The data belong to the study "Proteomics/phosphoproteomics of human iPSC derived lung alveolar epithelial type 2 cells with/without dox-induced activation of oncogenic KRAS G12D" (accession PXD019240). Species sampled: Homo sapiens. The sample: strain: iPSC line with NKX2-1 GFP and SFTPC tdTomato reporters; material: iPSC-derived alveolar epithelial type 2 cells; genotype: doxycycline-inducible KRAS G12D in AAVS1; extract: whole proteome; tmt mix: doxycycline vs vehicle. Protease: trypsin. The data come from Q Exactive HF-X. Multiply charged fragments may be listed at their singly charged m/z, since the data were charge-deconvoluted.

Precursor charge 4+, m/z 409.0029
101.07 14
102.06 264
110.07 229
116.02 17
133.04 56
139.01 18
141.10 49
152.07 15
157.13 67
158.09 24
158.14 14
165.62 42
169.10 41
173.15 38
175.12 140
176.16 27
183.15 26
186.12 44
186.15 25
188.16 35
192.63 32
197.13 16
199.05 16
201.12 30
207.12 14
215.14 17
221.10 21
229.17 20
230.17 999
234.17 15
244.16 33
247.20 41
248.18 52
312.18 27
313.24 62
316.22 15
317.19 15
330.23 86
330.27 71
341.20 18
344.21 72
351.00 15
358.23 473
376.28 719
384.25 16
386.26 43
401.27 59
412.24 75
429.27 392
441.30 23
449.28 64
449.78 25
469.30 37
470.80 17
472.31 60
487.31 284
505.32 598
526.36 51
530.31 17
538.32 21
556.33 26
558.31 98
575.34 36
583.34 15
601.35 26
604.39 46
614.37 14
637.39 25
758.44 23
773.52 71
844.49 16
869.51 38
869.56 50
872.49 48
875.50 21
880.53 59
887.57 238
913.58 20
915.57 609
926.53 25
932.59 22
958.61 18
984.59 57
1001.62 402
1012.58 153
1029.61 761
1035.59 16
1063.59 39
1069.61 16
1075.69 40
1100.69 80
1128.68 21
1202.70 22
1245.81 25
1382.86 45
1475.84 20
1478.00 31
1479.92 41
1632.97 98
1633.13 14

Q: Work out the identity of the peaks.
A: 101.07: imm. Q; 102.06: imm. E; 230.17: cleaved tag; 244.16: y2-H2O++; 330.23: a1; 358.23: b1; 376.28: y1; 401.27: a2; 412.24: b2-NH3; 429.27: b2; 449.28: b4-H2O++; 449.78: b4-NH3++; 472.31: int(K(+229.16)N); 487.31: y2-H2O; 505.32: y2; 530.31: a3; 556.33: b6-NH3++; 558.31: b3; 583.34: int(EK(+229.16)N-H2O); 601.35: int(EK(+229.16)N); 604.39: y3; 887.57: a4; 915.57: b4; 1001.62: a5; 1012.58: b5-NH3; 1029.61: b5; 1075.69: y5; 1100.69: a6; 1128.68: b6

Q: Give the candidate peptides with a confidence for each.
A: (+229.16)-QAEK(+229.16)NVEK(+229.16) (0.99)

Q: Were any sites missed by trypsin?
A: Yes; the enzyme missed 1, after K4.

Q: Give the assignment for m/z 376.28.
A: Assignment for m/z 376.28: y1, i.e. the last residue (K), charge 1+.

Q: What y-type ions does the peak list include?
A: y1, y2, y3 and y5.